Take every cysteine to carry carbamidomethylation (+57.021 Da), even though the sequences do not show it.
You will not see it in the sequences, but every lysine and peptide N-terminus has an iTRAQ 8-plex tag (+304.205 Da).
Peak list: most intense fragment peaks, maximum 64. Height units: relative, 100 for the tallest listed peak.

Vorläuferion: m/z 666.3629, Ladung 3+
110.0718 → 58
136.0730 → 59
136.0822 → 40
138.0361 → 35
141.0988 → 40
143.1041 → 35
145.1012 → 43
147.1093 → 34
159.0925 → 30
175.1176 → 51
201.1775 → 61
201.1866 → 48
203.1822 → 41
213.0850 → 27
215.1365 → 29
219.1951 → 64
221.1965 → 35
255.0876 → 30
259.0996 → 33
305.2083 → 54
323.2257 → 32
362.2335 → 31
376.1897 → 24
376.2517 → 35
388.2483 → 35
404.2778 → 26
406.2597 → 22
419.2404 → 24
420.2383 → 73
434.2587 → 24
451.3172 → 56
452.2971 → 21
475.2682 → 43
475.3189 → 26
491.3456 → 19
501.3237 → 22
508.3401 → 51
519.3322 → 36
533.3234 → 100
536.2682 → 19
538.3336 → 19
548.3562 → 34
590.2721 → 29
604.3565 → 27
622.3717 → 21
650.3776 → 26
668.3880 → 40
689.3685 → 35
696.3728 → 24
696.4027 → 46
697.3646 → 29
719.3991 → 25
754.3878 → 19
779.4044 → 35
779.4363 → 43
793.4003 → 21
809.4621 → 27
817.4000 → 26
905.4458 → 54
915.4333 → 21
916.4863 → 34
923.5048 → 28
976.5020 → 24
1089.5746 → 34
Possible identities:
- DLYINSAVQVDVSGGR	firm
PTMs: only the fixed ones
Monoisotopic mass: 1996.0532 Da
Mass error: +6.8 ppm
Backbone bonds with an ion: 11 of 15
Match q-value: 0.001
Ion assignments: 175.1176 (y1 +R), 376.1897 (y4 +SGG), 475.2682 (y5 +V), 689.3685 (y7 +VD), 817.4000 (y8 +Q), 916.4863 (y9 +V), 420.2383 (b1 +D), 533.3234 (b2 +L), 696.3728 (b3 +Y), 809.4621 (b4 +I), 923.5048 (b5 +N), 668.3880 (a3), 136.0730 (immonium Y), 305.2083 (tag ion)

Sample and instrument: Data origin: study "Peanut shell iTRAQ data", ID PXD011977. Biological source: Arachis hypogaea. Conditions of this sample: run type: fraction series; material: shell; extract: high-pH reversed-phase peptide fraction; itraq channels: mixed treatment conditions. Digestion: trypsin. The peptides were measured on TripleTOF 5600.